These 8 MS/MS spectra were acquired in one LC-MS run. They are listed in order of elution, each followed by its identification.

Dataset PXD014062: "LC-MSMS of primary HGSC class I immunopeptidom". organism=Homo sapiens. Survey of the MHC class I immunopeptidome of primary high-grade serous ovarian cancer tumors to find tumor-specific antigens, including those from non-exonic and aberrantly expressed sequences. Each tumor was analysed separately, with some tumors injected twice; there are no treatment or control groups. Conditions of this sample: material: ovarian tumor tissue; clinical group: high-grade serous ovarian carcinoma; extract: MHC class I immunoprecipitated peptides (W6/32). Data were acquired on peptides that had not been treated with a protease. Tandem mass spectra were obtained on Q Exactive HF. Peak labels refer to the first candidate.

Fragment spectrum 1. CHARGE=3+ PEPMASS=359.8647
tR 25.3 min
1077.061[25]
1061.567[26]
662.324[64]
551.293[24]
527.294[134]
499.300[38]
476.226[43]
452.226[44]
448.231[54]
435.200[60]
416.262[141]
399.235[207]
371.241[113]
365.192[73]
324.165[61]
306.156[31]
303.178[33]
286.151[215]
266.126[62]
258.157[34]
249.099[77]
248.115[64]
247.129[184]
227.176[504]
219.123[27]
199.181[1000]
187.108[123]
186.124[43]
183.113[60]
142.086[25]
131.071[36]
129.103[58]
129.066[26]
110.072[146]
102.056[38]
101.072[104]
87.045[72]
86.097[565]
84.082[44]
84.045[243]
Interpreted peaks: 187.108: y2 +PA; 324.165: y3 +H; 452.226: y4 +Q; 551.293: y5 +V; 286.151: b2 +RE; 399.235: b3 +I; 527.294: b4 +Q; 306.156: y3-H2O; 435.200: y4-NH3; 662.324: y6-NH3; 258.157: a2; 371.241: a3; 499.300: a4; 365.192: int VQH; 84.045: imm(E-H2O); 86.097: imm(L/I); 101.072: imm(Q); 102.056: imm(E); 110.072: imm(H)
Top candidate: REIQVQHPA
How sure: 99%
Modifications: none; Theoretical neutral mass: 1076.5727 Da; Protein match: T-complex protein 1 subunit gamma (CCT3, P49368)

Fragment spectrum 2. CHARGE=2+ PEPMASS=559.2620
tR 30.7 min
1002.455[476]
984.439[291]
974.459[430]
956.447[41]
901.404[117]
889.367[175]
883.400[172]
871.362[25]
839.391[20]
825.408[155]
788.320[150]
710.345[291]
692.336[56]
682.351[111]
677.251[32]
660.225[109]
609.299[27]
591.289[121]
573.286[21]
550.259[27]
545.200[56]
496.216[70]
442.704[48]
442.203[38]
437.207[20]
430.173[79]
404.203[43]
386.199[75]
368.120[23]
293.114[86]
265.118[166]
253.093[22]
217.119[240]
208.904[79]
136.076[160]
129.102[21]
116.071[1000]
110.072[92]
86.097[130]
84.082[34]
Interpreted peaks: 116.071: y1 +P; 217.119: y2 +T; 825.408: y7; 293.114: b2 +YE; 430.173: b3 +H; 545.200: b4 +D; 660.225: b5 +D; 788.320: b6 +K; 901.404: b7 +L; 1002.455: b8 +T; 404.203: y7-H2O^2; 883.400: b7-H2O; 442.203: b7-H2O^2; 984.439: b8-H2O; 265.118: a2; 974.459: a8; 550.259: parent-H2O^2; 253.093: int HD; 368.120: int HDD; 496.216: int HDDK; 84.082: imm(K-NH3); 86.097: imm(L/I); 110.072: imm(H); 136.076: imm(Y)
Top candidate: YEHDDKLTP
How sure: 99%
Modifications: none; Theoretical neutral mass: 1116.5088 Da; Protein match: Radixin (RDX, P35241)

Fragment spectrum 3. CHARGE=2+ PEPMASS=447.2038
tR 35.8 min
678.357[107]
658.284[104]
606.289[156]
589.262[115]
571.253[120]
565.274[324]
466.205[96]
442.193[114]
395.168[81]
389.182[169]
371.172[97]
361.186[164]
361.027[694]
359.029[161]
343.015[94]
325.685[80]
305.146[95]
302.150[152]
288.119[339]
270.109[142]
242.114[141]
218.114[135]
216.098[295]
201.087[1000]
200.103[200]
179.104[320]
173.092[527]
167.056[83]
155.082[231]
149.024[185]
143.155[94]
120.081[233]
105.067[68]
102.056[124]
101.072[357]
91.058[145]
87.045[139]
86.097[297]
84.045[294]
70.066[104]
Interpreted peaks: 218.114: y2 +QA; 305.146: y3 +S; 606.289: y6 +PGF; 201.087: b2 +AE; 288.119: b3 +S; 442.193: b5 +PG; 589.262: b6 +F; 200.103: y2-H2O; 270.109: b3-H2O; 571.253: b6-H2O; 658.284: b7-H2O; 173.092: a2; 242.114: int SPG; 302.150: int PGF; 389.182: int SPGF; 70.066: imm(P); 84.045: imm(E-H2O); 101.072: imm(Q); 102.056: imm(E); 120.081: imm(F)
Top candidate: AESPGFSQA
How sure: 99%
Modifications: none; Theoretical neutral mass: 892.3927 Da; Protein match: F-BAR and double SH3 domains protein 2 (FCHSD2, O94868)

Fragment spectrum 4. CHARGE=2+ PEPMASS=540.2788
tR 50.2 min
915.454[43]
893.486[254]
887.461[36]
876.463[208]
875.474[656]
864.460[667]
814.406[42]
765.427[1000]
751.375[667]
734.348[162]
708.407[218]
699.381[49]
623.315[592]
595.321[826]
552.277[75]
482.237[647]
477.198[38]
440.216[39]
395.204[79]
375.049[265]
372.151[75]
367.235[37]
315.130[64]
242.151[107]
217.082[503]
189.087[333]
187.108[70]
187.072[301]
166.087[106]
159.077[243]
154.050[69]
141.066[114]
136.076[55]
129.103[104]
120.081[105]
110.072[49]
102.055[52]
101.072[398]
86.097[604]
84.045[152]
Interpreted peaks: 395.204: y3 +RGY; 482.237: y4 +S; 595.321: y5 +I; 708.407: y6 +L; 765.427: y7 +G; 893.486: y8 +Q; 187.072: b2 +GE; 315.130: b3 +Q; 372.151: b4 +G; 875.474: y8-H2O; 876.463: y8-NH3; 159.077: a2; 84.045: imm(E-H2O); 86.097: imm(L/I); 101.072: imm(Q); 102.055: imm(E); 136.076: imm(Y)
Top candidate: GEQGLISRGY
How sure: 99%
Modifications: none; Theoretical neutral mass: 1078.5407 Da; Protein match: Periplakin (PPL, O60437)
Likely interfering peptide: SELQARETF/2 at m/z 540.77, with 166.087: y1; 217.082: b2; 552.277: y4; 623.315: y5; 751.375: y6; 814.406: b7; 864.460: y7; 915.454: b8

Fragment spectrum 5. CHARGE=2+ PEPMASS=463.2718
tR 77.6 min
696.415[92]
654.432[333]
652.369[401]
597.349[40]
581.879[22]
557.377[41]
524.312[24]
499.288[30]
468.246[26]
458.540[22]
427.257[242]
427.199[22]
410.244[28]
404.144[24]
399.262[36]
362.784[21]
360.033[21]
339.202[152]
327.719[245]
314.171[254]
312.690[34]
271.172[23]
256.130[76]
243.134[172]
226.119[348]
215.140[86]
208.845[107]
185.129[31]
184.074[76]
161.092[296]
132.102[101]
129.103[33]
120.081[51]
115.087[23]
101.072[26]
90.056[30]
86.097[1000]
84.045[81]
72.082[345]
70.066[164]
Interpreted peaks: 90.056: y1 +A; 161.092: y2 +A; 499.288: y5 +PQI; 243.134: b2 +LE; 314.171: b3 +A; 427.257: b4 +L; 524.312: b5 +P; 652.369: b6 +Q; 215.140: a2; 399.262: a4; 185.129: int AL; 226.119: int PQ; 339.202: int LPQ; 410.244: int ALPQ; 70.066: imm(P); 84.045: imm(E-H2O); 86.097: imm(L/I); 101.072: imm(Q)
Top candidate: LEALPQIAA
How sure: 99%
Modifications: none; Theoretical neutral mass: 924.5280 Da; Protein match: Flotillin-2 (FLOT2, Q14254)

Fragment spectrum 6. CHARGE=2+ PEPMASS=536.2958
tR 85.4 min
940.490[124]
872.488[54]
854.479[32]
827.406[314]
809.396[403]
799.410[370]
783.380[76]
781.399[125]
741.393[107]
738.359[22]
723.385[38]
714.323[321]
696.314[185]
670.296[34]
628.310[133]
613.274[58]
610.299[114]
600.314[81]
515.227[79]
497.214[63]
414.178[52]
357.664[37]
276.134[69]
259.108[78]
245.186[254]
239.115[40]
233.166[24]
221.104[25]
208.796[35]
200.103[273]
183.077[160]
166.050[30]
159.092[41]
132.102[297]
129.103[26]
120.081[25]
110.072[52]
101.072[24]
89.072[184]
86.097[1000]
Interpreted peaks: 132.102: y1 +L; 245.186: y2 +L; 872.488: y7; 200.103: b2 +AQ; 613.274: b5 +FEH; 714.323: b6 +T; 357.664: b6^2; 827.406: b7 +I; 940.490: b8 +L; 854.479: y7-H2O; 183.077: b2-NH3; 696.314: b6-H2O; 809.396: b7-H2O; 799.410: a7; 221.104: int HT-H2O; 239.115: int HT; 276.134: int QF; 414.178: int FEH; 515.227: int FEHT; 86.097: imm(L/I); 101.072: imm(Q); 110.072: imm(H); 120.081: imm(F)
Top candidate: AQFEHTILL
How sure: 99%
Modifications: none; Theoretical neutral mass: 1070.5760 Da; Protein match: Methionine aminopeptidase 2 (METAP2, P50579)

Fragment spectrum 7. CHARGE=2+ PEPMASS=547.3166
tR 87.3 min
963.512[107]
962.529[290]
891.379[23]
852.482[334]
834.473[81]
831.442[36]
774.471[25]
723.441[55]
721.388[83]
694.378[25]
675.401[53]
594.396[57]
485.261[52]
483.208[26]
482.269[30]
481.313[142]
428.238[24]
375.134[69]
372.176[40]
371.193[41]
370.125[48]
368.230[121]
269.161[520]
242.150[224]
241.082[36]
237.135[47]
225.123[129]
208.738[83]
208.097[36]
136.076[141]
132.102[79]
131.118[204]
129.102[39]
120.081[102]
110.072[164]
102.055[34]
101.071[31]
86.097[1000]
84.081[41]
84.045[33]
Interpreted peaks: 132.102: y1 +I; 269.161: y2 +H; 368.230: y3 +V; 481.313: y4 +L; 594.396: y5 +I; 723.441: y6 +E; 852.482: y7 +E; 242.150: b2 +IQ; 371.193: b3 +E; 962.529: b8; 834.473: y7-H2O; 963.512: y8-NH3; 225.123: b2-NH3; 483.208: b4-NH3; 237.135: int VH; 372.176: int EEI; 485.261: int EEIL; 84.045: imm(E-H2O); 86.097: imm(L/I); 101.071: imm(Q); 102.055: imm(E); 110.072: imm(H)
Top candidate: IQEEILVHI
How sure: 99%
Modifications: none; Theoretical neutral mass: 1092.6179 Da; Protein match: Enhancer of mRNA-decapping protein 4 (EDC4, Q6P2E9)

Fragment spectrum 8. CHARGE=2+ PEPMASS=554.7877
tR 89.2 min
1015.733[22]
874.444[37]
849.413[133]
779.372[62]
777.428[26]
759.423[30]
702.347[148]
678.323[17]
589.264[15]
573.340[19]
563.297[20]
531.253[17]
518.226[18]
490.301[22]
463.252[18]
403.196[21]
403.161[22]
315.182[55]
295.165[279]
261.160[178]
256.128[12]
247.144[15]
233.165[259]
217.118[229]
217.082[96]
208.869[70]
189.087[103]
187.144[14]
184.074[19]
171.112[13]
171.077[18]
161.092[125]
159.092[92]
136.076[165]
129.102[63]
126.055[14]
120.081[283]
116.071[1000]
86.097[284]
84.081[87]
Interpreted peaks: 116.071: y1 +P; 217.118: y2 +T; 217.082: b2 +SE; 403.161: b3 +W; 531.253: b4 +K; 678.323: b5 +F; 779.372: b6 +T; 874.444: b7-H2O; 189.087: a2; 315.182: int WK; 463.252: int FTIT; 490.301: int KFTI; 563.297: int WKFT; 84.081: imm(K-NH3); 86.097: imm(L/I); 120.081: imm(F); 159.092: imm(W)
Top candidate: SEWKFTITP
How sure: 99%
Modifications: none; Theoretical neutral mass: 1107.5601 Da